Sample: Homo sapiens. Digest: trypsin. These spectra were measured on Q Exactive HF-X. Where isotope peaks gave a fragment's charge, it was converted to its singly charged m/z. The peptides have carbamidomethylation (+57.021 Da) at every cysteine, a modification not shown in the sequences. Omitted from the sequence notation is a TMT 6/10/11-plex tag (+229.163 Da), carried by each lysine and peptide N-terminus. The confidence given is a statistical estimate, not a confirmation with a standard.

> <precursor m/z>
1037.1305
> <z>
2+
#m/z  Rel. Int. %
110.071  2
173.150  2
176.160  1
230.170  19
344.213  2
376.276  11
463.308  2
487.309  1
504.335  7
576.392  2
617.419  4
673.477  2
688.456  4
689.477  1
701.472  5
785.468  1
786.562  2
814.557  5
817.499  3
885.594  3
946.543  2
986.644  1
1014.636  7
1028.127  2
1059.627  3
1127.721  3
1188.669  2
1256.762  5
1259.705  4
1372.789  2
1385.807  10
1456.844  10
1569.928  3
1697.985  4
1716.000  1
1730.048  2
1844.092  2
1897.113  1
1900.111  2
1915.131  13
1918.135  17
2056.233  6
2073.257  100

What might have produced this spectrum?
NKLAELEEALQK (confidence 0.99)

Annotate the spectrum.
mz,ion
376.276,y1
504.335,y2
617.419,y3
688.456,y4
817.499,y5
946.543,y6
1059.627,y7
1188.669,y8
1259.705,y9
1372.789,y10
1730.048,y11
344.213,b1
701.472,b2
814.557,b3
885.594,b4
1014.636,b5
1127.721,b6
1256.762,b7
1385.807,b8
1456.844,b9
1569.928,b10
785.468,b10++
1697.985,b11
487.309,y2-NH3
673.477,a2
786.562,a3
986.644,a5
1028.127,p-H2O++
2073.257,p
230.170,cleaved tag